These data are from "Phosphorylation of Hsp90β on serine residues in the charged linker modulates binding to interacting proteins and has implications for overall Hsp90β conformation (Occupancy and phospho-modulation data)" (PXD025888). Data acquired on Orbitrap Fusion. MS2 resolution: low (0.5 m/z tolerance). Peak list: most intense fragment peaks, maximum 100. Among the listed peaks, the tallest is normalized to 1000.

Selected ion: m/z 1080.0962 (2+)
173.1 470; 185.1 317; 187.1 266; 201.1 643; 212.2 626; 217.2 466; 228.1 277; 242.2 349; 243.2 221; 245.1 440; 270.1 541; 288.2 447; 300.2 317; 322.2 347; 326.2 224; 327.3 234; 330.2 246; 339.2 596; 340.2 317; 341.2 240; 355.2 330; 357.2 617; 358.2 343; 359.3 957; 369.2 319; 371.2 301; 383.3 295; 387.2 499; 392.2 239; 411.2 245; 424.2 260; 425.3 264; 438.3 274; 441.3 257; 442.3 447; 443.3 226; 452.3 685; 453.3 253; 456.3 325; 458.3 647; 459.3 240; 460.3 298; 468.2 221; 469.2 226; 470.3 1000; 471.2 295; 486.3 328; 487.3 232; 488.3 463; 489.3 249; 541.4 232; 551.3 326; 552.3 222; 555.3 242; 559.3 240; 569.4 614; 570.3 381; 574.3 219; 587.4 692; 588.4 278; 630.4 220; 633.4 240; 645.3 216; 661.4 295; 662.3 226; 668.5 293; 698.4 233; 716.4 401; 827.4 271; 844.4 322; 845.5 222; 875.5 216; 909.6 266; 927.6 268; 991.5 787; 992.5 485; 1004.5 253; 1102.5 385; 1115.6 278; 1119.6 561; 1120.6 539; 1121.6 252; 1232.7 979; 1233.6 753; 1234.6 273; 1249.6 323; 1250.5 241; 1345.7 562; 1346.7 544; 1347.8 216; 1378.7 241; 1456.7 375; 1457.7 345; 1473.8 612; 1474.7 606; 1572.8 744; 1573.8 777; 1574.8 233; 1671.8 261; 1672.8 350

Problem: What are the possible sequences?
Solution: SLSSLVVQLLQFQEEVFGK[+8.0142] (0.99)

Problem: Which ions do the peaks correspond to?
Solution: y2 (212.2), y3 (359.3), y4 (458.3), y6 (716.4), y7 (844.4), y8 (991.5), y9 (1119.6), y10 (1232.7), y11 (1345.7), y12 (1473.8), y13 (1572.8), y14 (1671.8), b2 (201.1), b3 (288.2), b5 (488.3), b9 (927.6), y4-NH3 (441.3), y6-H2O (698.4), y7-NH3 (827.4), b3-H2O (270.1), b4-H2O (357.2), b5-H2O (470.3), b6-H2O (569.4), b7-H2O (668.5), b9-H2O (909.6), a2 (173.1), a5 (460.3), a6 (559.3), y5 or b6 (587.4), y4+i (459.3), b5-H2O+i (471.2), y7+i (845.5), y8+i (992.5), y10+i (1233.6), y11+i (1346.7), y12+i (1474.7), y13+i (1573.8)

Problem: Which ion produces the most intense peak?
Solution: The ion observed at m/z 470.3 is b5-H2O. It represents the first 5 residues (SLSSL), charge 1+ after loss of water.

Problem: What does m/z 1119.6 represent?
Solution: The peak at m/z 1119.6 comes from y9, that is, the last 9 residues (QFQEEVFGK), charge 1+.

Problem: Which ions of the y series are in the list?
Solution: y2, y3, y4, y6, y7, y8, y9, y10, y11, y12, y13 and y14.